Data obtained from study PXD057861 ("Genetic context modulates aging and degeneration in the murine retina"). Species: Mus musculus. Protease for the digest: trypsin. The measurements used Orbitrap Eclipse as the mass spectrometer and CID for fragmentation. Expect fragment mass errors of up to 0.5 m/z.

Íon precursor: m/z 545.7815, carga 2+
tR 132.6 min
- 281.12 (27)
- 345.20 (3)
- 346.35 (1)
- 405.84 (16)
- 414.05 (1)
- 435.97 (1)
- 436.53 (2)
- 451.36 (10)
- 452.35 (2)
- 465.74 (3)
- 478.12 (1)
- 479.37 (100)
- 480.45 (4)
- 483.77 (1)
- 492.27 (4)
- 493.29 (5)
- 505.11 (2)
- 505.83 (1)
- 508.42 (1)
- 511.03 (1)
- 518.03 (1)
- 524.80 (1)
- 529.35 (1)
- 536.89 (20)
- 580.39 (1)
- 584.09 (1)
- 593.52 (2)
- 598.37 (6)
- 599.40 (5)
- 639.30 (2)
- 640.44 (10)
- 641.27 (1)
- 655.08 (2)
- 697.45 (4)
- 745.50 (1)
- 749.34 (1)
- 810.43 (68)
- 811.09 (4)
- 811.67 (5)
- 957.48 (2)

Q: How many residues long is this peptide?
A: A total of 7 residues.

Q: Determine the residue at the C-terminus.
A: Aspartate (D).

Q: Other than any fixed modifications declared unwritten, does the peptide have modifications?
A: Yes, specifically a TMTpro tag on the N-terminus.

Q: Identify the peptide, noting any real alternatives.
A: [TMTpro]-MGFGLFD
Reliability: 99%

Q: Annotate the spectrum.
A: 281.12 y2 | 451.36 y4 | 452.35 y4 iso1 | 493.29 b2 | 536.89 p-18^2 | 598.37 y5 | 640.44 b3 | 641.27 b3 iso1 | 697.45 b4 | 810.43 b5

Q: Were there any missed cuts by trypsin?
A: None.

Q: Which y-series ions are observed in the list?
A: y2, y4 and y5.